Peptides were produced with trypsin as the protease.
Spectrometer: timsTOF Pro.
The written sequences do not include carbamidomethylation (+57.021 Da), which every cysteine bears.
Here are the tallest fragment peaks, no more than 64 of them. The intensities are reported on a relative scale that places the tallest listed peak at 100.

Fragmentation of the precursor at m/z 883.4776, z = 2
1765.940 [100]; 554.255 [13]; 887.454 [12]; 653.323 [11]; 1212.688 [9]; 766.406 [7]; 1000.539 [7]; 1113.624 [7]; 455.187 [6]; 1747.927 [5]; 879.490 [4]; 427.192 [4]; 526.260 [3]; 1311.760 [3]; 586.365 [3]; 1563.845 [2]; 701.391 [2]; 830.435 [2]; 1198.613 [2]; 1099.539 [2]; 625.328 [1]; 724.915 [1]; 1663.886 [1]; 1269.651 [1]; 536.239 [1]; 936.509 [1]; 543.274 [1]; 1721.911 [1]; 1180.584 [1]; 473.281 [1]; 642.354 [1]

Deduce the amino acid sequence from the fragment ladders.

For the precursor at m/z 883.4776 in charge state 2+, the neutral mass is 1764.941 Da.

y-ion ladder, read starting at the C-terminus, from H2O plus a proton (19.018):
y(n) 473.281: +454.263 = an unassigned stretch
y(n) 586.365: +113.084 = L/I
y(n) 701.391: +115.026 = D
y(n) 830.435: +129.044 = E
y(n) 887.454: +57.019 = G
y(n) 1000.539: +113.085 = L/I
y(n) 1113.624: +113.085 = L/I
y(n) 1212.688: +99.064 = V
y(n) 1311.760: +99.072 = V
y(n) 1563.845: +252.085 = a gap that fits D + H (order open)
Taking the last y ion from MH+ leaves 202.10 = perhaps T + T

b series, read from the N-terminus, beginning at a proton (1.007):
b(n) 455.187: +454.180 = an unassigned stretch
b(n) 554.255: +99.068 = V
b(n) 653.323: +99.068 = V
b(n) 766.406: +113.083 = L/I
b(n) 879.490: +113.084 = L/I
b(n) 936.509: +57.019 = G
b(n) 1180.584: +244.075 = a gap that fits D + E, or M(+15.99) + P (order open)

Combined: [202.10][252.085]VVLLGEDL[454.263]. These steps give only the mass of each gap. Any L could be I.

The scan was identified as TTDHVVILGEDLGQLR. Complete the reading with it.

- TT: calculated 202.095, observed 202.10
- DH: calculated 252.086, observed 252.085
- GQLR: calculated 454.265, observed 454.263
Calculated mass 1764.937 Da; observed 1764.941 Da.

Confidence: 0.99
Ions assigned:
a4	427.192
b4	455.187
y4	473.281
a5	526.260
b5-H2O	536.239
b5	554.255
y5	586.365
a6	625.328
b6	653.323
y6	701.391
y13++	724.915
b7	766.406
y7	830.435
b8	879.490
y8	887.454
b9	936.509
y9	1000.539
y10	1113.624
b11	1180.584
y11	1212.688
y12	1311.760
y14	1563.845
parent	1765.940